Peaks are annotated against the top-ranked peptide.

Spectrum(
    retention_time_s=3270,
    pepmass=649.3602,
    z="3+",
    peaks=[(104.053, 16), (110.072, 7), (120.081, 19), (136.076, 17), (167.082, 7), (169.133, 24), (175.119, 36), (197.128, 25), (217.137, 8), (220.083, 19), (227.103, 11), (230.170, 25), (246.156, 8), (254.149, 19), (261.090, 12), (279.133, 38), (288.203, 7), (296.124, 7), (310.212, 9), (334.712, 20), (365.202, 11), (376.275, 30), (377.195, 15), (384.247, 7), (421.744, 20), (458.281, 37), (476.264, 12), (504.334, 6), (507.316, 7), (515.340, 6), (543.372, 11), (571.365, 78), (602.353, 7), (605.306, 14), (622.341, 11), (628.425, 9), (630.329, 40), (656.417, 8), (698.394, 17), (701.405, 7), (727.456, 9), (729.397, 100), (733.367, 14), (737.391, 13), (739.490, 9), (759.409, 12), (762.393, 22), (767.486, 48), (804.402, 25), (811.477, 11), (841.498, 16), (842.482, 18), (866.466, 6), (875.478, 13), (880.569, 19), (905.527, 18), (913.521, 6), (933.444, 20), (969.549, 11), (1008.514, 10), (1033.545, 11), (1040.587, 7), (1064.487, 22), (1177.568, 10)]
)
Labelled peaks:
* 175.119 = y1 +R
* 288.203 = y2 +L
* 762.393 = y6
* 875.478 = y7 +L
* 1033.545 = y9 +SA
* 630.329 = b4
* 729.397 = b5 +V
* 842.482 = b6 +L
* 913.521 = b7 +A
* 698.394 = y6-CH4SO
* 811.477 = y7-CH4SO
* 969.549 = y9-CH4SO
* 1040.587 = y10-CH4SO
* 701.405 = a5
* 104.053 = immonium M
* 230.170 = whole tag
Leading candidate: (+229.16)-DEVGVLASALNNM(+15.99)VLR
ID confidence: 99%
Other possibilities: none in contention
Formula: C80[13C]4H145N22[15N]O27S; Theoretical neutral mass: 1945.0506 Da; Precursor error: +4.2 ppm; Bonds covered: 8 of 15; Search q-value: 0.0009; Observed mass: 1945.059 Da
Looks chimeric with: (+229.16)-IEALANVDGVTSIFNR [z=3] - b4 656.417, b5 727.456, y6 737.391, b6 841.498, y9 1008.514

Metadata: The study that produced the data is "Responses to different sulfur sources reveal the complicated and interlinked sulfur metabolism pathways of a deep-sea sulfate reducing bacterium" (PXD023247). The biological material was derived from Oceanidesulfovibrio marinus. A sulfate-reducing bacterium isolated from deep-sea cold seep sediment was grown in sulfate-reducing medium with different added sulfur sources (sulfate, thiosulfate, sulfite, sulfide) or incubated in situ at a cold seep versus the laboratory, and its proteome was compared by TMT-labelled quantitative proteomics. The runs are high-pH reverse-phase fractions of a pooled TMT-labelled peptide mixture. Experimental condition: run type: fraction series; strain: CS1; material: cells. The proteins were cleaved with trypsin. Measured on Q Exactive Plus (HCD).